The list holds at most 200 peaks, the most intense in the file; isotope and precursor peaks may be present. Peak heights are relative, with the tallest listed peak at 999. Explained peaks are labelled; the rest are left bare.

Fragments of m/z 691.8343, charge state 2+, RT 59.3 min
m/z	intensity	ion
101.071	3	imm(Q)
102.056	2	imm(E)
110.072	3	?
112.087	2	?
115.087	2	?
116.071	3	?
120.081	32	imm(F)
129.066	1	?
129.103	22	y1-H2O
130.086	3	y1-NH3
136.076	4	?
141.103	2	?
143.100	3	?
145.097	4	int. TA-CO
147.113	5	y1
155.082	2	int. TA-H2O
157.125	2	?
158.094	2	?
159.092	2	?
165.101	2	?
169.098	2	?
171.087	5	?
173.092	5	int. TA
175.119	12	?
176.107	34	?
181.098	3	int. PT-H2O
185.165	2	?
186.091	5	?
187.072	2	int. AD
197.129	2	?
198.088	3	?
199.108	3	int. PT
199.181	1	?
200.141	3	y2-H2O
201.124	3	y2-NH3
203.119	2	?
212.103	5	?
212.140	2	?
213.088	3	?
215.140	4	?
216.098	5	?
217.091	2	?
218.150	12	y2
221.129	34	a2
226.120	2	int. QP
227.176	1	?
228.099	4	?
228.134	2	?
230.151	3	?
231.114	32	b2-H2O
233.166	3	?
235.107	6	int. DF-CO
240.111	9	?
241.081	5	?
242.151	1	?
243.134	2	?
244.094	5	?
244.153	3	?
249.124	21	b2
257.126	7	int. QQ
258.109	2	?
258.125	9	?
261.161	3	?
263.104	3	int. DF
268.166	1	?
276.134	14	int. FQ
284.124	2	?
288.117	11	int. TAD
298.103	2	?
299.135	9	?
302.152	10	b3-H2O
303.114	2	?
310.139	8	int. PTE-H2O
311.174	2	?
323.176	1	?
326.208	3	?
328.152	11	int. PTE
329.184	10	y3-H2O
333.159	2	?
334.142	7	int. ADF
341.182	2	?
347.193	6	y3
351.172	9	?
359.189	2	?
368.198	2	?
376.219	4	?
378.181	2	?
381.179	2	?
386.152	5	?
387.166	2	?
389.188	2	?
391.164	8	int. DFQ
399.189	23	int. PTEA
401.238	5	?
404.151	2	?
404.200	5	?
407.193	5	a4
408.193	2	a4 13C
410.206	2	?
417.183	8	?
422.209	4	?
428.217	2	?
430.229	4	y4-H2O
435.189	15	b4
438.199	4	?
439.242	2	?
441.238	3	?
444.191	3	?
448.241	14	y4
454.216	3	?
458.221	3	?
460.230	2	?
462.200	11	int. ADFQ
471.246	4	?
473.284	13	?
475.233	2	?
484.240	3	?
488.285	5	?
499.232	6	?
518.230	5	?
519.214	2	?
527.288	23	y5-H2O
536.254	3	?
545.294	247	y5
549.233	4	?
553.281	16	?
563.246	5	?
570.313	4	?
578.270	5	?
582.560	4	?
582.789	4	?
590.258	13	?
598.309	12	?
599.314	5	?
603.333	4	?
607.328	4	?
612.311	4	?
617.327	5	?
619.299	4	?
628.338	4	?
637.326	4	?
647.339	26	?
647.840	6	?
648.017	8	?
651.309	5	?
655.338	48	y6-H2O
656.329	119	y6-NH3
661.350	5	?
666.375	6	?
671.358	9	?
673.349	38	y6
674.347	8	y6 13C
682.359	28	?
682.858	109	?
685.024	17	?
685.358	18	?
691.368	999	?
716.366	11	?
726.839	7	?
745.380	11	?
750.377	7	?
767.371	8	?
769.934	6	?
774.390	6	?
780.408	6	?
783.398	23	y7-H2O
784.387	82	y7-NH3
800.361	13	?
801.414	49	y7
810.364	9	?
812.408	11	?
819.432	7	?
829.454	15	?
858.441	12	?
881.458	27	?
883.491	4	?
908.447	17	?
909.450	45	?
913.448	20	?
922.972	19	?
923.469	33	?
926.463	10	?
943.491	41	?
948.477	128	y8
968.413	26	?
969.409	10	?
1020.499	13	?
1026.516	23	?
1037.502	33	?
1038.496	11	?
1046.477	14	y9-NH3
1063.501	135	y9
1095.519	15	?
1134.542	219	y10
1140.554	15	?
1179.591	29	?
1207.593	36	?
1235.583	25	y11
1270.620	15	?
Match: FTADFQQPTEAK (99%)
Formula: C62H91N15O21 | Calculated mass: 1381.6514 Da | Precursor error: +1.9 ppm | Intensity explained: 41% | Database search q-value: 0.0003 | Protein match: Serine protease inhibitor A3K (Serpina3k, P07759) | Location: 165-176 | Peptide ends: one end was not made by the enzyme | Stretches of unproven order: none

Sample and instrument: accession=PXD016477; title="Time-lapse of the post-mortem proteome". Sample organism: Mus musculus. The sample: strain: CBB6F1; material: mandible (dentary); genotype: wild type; treatment: post-mortem at 21 °C; time: 24 h post-mortem. The protease used was trypsin. Measurements were performed with Q Exactive as the instrument.